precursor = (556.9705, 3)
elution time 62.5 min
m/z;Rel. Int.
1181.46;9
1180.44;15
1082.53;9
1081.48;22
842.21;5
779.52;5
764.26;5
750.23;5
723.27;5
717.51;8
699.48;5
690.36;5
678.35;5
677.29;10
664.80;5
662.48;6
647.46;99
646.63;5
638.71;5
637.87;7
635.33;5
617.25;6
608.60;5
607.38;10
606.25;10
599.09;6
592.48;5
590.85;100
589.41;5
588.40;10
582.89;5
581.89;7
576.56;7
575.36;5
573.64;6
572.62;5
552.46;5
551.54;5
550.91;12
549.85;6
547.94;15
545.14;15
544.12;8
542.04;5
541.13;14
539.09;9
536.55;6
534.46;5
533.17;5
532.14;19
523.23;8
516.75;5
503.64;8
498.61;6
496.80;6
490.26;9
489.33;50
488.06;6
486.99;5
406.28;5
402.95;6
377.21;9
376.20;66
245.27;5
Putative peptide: YAGSQVASTSEVLK[+229.1629] (almost certain)
PTMs: a TMT 6/10/11-plex tag on K14; Formula: C70[13C]4H122N17[15N]O25; Calculated monoisotopic mass: 1667.8933 Da; Mass error: -2.2 ppm; Bonds covered: 7 of 13; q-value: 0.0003; Source protein: von Willebrand factor (VWF, P04275); Stretches of unproven order: Y1-V6, T9-S10
Peaks accounted for: y1 (376.20), y1 M+1 (377.21), y2 (489.33), y2 M+1 (490.26), y7++ (496.80), y8++ or b11-H2O++ (532.14), b11++ (541.13), parent-H2O+++ (550.91), y3 (588.40), y3 M+1 (589.41), b12++ (590.85), b6 (606.25), b13++ (647.46), b7 (677.29), b7 M+1 (678.35), y4-H2O (699.48), y4 (717.51), b8 (764.26), b11 (1081.48), b11 M+1 (1082.53), b12 (1180.44), b12 M+1 (1181.46)

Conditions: The origin of the sample is Homo sapiens. The proteins were cleaved with trypsin. Setup: Orbitrap Fusion, CID. Expect fragment mass errors of up to 0.5 m/z.